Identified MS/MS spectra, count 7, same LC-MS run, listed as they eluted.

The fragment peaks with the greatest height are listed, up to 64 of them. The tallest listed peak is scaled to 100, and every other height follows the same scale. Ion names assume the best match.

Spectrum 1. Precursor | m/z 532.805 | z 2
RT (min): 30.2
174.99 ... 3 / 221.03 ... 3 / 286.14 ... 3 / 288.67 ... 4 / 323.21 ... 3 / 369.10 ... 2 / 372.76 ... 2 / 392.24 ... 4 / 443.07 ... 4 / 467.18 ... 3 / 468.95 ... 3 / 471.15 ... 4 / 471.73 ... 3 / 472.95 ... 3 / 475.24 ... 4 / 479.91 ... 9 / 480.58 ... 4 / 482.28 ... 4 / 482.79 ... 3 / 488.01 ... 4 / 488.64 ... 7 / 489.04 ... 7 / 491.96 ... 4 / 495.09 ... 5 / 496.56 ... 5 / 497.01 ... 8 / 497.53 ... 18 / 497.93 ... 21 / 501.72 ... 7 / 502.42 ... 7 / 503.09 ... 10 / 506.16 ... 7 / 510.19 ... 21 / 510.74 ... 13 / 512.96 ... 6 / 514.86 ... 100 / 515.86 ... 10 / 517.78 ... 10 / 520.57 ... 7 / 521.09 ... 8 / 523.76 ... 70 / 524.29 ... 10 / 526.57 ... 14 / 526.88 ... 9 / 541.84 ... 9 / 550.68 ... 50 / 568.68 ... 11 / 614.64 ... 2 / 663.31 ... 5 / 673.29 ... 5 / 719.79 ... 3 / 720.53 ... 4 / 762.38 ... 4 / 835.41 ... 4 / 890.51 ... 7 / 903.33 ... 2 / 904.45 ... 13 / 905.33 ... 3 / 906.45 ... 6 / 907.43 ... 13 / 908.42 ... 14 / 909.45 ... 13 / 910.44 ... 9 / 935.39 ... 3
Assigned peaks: y1 174.99; y6 673.29; b1 392.24; b4 663.31; b5 762.38; b6 890.51; prec-H2O^2 523.76
Top candidate: [TMTpro]-SPSSVQR
Est. probability: 0.90
Not ruled out: -
Mods: a TMTpro tag on the N-terminus; Bonds covered: 4 of 6

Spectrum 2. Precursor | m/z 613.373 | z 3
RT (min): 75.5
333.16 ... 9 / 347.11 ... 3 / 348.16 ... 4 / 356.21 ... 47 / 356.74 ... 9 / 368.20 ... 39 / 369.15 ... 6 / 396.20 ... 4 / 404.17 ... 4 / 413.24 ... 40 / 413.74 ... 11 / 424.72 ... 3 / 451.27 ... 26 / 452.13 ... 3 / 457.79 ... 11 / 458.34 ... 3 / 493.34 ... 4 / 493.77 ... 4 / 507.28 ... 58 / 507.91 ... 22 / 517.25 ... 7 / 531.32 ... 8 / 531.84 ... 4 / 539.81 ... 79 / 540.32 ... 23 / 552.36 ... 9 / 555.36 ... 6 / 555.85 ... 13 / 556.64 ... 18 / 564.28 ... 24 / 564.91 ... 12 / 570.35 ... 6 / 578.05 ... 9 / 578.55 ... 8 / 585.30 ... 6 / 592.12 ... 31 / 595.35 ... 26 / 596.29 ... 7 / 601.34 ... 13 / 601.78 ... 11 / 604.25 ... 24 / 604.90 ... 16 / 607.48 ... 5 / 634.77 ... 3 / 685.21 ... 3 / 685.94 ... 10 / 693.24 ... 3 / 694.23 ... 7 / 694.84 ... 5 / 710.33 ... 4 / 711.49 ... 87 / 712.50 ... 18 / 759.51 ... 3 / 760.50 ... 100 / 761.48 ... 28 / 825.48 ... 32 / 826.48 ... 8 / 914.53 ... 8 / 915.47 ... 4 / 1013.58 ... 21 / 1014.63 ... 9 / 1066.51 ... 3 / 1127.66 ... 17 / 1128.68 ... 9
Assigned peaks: y1 451.27; y3 711.49; y3^2 356.21; y4 825.48; y4^2 413.24; y7^2 539.81; b2 531.32; b5 760.50; b7 914.53; b7^2 457.79; b8 1013.58; b8^2 507.28; b9 1127.66; b9^2 564.28; b9-H2O^2 555.36; y1 isotope 452.13; y3 isotope 712.50; b5 isotope 761.48; y4 isotope 826.48; b7 isotope 915.47; b8 isotope 1014.63; b9 isotope 1128.68
Top candidate: [TMTpro]-LLTGAPGVNPYK[TMTpro]
Est. probability: 0.99
Not ruled out: -
Mods: a TMTpro tag on the N-terminus and a TMTpro tag on K12; Bonds covered: 6 of 11

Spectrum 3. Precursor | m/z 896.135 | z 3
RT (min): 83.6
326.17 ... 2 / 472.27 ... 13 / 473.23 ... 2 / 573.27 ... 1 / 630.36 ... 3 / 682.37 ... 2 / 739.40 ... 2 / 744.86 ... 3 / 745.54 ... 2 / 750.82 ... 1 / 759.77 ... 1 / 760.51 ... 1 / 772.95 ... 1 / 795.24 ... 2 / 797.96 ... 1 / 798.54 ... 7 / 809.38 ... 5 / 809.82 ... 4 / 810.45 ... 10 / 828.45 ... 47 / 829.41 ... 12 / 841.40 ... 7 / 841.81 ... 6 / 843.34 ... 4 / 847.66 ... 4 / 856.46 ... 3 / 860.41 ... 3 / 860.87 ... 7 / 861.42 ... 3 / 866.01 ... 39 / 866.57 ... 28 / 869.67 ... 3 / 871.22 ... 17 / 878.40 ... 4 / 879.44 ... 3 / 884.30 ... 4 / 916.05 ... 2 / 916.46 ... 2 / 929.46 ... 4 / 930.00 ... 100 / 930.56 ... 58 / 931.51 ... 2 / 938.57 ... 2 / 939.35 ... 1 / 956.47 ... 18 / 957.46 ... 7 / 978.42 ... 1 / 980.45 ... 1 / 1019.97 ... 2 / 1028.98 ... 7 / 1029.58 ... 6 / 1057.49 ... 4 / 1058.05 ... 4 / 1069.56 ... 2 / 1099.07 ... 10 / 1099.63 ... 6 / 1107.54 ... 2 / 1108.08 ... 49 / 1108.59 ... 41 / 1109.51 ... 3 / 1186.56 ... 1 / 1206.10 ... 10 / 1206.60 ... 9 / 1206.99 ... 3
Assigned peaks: y5 472.27; y7 630.36; y9 828.45; y10 956.47; y11 1069.56; b5 878.40; b11^2 744.86; b12^2 809.38; b13^2 866.01; b14^2 930.00; b16^2 1028.98; b17^2 1057.49; b18^2 1108.08; b20^2 1206.10; y9-H2O 810.45; y10-H2O 938.57; b18-H2O^2 1099.07; y5 isotope 473.23; y9 isotope 829.41; b5 isotope 879.44; y10 isotope 957.46
Top candidate: [TMTpro]-VVYLVTGEHADEIQPTGTPVEGA
Est. probability: 0.90
Not ruled out: -
Mods: a TMTpro tag on the N-terminus; Bonds covered: 9 of 22

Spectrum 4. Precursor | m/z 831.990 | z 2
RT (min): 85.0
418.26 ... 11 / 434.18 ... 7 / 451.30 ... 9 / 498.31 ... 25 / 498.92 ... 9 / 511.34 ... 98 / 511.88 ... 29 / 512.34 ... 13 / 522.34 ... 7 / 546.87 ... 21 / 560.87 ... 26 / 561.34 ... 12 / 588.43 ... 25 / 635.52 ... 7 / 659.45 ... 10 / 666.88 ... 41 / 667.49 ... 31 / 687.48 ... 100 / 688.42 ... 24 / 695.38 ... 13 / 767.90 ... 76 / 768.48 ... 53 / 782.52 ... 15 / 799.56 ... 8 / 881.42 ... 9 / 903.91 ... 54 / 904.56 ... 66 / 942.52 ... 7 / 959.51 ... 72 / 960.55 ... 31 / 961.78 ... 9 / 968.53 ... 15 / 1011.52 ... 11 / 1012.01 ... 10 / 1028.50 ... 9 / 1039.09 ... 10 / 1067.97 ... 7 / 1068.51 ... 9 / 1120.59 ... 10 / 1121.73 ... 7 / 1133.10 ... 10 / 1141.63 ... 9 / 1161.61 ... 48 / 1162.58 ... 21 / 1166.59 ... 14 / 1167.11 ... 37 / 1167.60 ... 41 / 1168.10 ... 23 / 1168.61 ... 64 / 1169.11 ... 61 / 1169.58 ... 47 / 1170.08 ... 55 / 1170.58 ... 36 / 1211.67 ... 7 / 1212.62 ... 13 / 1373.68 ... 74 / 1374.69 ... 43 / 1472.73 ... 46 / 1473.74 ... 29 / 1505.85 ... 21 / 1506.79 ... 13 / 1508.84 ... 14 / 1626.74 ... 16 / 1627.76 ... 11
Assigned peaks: y1 451.30; y2 522.34; y3 635.52; y4 782.52; y6 968.53; y9 1211.67; b4 695.38; b6 881.42; b7 1028.50; b8 1141.63; b9 1212.62; y1-NH3 434.18
Top candidate: [TMTpro]-FGADSVFLAK[TMTpro]
Est. probability: 0.90
Not ruled out: -
Mods: a TMTpro tag on the N-terminus and a TMTpro tag on K10; Bonds covered: 6 of 9

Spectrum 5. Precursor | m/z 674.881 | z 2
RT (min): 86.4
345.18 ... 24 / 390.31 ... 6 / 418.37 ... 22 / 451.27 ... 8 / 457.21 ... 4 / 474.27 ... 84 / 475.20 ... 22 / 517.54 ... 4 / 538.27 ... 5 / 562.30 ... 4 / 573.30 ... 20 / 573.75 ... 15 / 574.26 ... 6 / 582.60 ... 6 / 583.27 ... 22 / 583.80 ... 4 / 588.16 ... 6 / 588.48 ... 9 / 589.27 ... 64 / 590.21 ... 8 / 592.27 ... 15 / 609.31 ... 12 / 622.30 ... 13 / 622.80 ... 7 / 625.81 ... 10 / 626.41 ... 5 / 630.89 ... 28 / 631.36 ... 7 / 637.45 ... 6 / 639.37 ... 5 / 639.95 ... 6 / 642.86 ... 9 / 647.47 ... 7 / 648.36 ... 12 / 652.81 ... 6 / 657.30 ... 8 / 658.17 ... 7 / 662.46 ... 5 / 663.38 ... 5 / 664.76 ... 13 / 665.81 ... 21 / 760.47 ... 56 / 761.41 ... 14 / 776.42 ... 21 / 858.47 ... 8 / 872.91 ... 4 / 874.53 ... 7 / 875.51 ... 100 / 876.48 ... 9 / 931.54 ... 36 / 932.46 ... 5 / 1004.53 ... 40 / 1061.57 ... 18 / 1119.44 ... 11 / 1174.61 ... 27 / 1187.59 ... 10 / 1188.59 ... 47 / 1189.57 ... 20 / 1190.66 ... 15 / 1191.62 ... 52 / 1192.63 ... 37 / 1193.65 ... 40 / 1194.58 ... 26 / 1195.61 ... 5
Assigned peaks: y3 474.27; y4 589.27; y6 761.41; y7 874.53; y8 931.54; b1 418.37; b3 588.48; b5 760.47; b6 875.51; b7 1061.57; b8 1174.61; a1 390.31; prec-H2O^2 665.81; y3 isotope 475.20; y4 isotope 590.21; b6 isotope 876.48; y8 isotope 932.46
Top candidate: [TMTpro]-LGLGDDWLR
Est. probability: 0.99
Not ruled out: -
Mods: a TMTpro tag on the N-terminus; Bonds covered: 7 of 8

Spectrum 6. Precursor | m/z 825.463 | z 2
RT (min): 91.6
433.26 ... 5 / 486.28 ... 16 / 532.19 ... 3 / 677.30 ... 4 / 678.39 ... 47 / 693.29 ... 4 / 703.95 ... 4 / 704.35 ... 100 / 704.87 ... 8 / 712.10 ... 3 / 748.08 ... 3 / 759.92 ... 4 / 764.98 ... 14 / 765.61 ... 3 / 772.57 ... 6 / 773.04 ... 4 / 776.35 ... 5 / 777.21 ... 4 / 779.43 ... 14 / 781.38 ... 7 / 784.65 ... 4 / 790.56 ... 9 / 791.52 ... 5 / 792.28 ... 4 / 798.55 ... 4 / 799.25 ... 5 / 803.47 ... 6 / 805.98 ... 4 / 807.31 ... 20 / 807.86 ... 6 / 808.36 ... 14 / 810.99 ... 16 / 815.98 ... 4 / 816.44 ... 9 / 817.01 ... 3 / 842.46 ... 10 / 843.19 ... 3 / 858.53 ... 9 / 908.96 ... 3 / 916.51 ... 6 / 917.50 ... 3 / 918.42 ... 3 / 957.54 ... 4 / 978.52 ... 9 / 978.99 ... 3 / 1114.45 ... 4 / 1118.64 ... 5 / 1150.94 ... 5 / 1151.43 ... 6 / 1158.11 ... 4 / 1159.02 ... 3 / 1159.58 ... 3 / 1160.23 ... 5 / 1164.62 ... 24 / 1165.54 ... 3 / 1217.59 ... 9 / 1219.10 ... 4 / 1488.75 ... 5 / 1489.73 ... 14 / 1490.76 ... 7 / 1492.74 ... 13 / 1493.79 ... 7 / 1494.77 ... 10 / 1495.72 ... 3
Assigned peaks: y4 486.28; y8 842.46; y9 957.54; y11 1217.59; b1 433.26; b3 693.29; b6 978.52; b8 1164.62; b4-H2O 790.56; prec-H2O^2 816.44; b8 isotope 1165.54
Top candidate: [TMTpro]-QFLDAVADTLPR
Est. probability: 0.90
Not ruled out: -
Mods: a TMTpro tag on the N-terminus; Bonds covered: 5 of 11

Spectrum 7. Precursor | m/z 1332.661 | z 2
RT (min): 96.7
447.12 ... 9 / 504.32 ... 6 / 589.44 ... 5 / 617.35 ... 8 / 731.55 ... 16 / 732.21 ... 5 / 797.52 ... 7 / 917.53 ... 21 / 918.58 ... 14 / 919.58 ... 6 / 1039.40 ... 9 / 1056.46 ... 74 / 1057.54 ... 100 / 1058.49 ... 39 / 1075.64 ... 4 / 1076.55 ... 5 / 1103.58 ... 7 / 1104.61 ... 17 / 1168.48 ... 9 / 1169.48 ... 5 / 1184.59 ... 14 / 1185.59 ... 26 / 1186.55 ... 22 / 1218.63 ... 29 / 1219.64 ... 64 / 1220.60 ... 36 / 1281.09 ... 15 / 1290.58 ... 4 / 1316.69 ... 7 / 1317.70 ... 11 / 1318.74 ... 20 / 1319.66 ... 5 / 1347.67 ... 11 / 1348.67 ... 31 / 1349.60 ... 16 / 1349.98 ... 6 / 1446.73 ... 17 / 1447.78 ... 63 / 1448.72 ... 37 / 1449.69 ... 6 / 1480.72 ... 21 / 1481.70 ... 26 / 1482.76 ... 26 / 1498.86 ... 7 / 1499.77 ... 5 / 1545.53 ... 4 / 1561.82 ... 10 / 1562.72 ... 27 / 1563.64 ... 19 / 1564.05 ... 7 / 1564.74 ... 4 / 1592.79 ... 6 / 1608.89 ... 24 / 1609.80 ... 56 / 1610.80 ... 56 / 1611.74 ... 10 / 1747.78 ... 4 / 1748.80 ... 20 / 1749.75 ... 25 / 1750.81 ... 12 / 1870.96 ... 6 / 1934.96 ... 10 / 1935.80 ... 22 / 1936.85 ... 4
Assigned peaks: y9 1056.46; y10 1184.59; y11 1347.67; y12 1446.73; y13 1561.82; y14 1747.78; b2 447.12; b3 504.32; b4 617.35; b5 731.55; b6 917.53; b7 1103.58; b8 1218.63; b9 1317.70; b10 1480.72; b11 1608.89; y9-NH3 1039.40; a4 589.44; a7 1075.64; b6 isotope 918.58
Top candidate: [TMTpro]-AAGLNWWDVYQPYSYGLNSR
Est. probability: 0.99
Not ruled out: -
Mods: a TMTpro tag on the N-terminus; Bonds covered: 10 of 19

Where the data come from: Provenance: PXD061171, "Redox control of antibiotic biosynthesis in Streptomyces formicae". Species of origin: Streptomyces formicae. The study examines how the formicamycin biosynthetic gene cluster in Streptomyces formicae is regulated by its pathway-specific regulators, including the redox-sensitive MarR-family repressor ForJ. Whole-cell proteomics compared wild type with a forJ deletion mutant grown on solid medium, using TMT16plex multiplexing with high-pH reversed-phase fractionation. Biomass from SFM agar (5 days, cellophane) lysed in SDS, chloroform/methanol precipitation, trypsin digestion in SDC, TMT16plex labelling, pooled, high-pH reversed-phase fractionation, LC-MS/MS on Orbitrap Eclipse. Sample details: material: whole-cell biomass; medium: SFM agar; time: 5 days growth. Cleaved with trypsin. Instrument: Orbitrap Eclipse (fragmentation by CID). Fragment tolerance: 0.5 m/z.